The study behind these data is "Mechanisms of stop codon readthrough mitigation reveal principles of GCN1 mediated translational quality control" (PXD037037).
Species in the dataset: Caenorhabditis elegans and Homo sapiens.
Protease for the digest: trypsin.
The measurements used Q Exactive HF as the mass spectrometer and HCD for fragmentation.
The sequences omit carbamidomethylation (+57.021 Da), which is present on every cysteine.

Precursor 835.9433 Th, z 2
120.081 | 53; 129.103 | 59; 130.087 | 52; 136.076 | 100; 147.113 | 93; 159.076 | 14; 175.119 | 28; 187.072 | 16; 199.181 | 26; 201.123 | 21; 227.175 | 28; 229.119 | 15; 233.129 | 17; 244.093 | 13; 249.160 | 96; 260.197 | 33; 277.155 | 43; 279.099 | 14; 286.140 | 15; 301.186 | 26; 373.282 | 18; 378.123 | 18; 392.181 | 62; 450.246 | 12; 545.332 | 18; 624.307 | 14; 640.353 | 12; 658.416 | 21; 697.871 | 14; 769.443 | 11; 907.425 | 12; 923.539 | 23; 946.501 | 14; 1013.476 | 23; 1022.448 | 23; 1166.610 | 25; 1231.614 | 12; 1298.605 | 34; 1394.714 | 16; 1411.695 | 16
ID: LYDLDQHQLGDLIK (confidence 99%)
Theoretical neutral mass: 1669.8675 Da | Bonds covered: 9 of 13 | Observed mass: 1669.872 Da | Residues the ladder does not order: L1-Y2, D5-Q6, H7-Q8, G10-D11
Fragment assignments:
ion	m/z
y1-H2O	129.103
y1-NH3	130.087
Y immonium	136.076
y1	147.113
int LI-CO	199.181
int DL-CO	201.123
int LI	227.175
int DL	229.119
int DQ	244.093
a2	249.160
y2	260.197
b2	277.155
int YD	279.099
int LGD	286.140
y3	373.282
b3	392.181
y5	545.332
y11^2	640.353
y6	658.416
y12^2	697.871
y7-NH3	769.443
y8	923.539
b8	1013.476
y10	1166.610
b11	1298.605
y12	1394.714
b12	1411.695